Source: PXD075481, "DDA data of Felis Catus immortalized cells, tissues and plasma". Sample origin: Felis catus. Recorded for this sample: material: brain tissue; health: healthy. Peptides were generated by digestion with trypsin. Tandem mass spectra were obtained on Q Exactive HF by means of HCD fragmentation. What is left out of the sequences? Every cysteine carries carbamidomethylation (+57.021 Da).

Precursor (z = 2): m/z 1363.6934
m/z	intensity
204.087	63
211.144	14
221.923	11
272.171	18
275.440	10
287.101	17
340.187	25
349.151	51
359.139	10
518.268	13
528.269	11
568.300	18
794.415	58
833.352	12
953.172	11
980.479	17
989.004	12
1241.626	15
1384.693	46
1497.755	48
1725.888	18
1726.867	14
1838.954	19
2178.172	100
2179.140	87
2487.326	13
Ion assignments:
mz,ion
518.268,y5
794.415,y7 +LY
980.479,y9 +AD
1384.693,y12 +YQL
1497.755,y13 +L
1725.888,y15 +DI
1838.954,y16 +I
2178.172,y19 +PLE
349.151,b3 +YGQ
211.144,int. PL
340.187,int. PLE
568.300,int. PLEID
Candidates, best first:
* YGQVTPLEIDILYQLADLYNATGR (confidence 0.90)
Formula: C124H192N30O39 | Calculated monoisotopic mass: 2725.3963 Da | Precursor mass error: -8.8 ppm | Backbone bonds with an ion: 9 of 23 | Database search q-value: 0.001 | Source protein: EF-hand domain-containing protein (SLC25A12, A0ABI7Z6T5) | Protein positions: 260-283 | Species: Felis catus | Neutral mass: 2725.372 Da | Order not fixed by the main ion series: Y1-Q3, V4-T5, P6-E8, D10-I11, Y13-L15, A16-D17, L18-Y19, N20-R24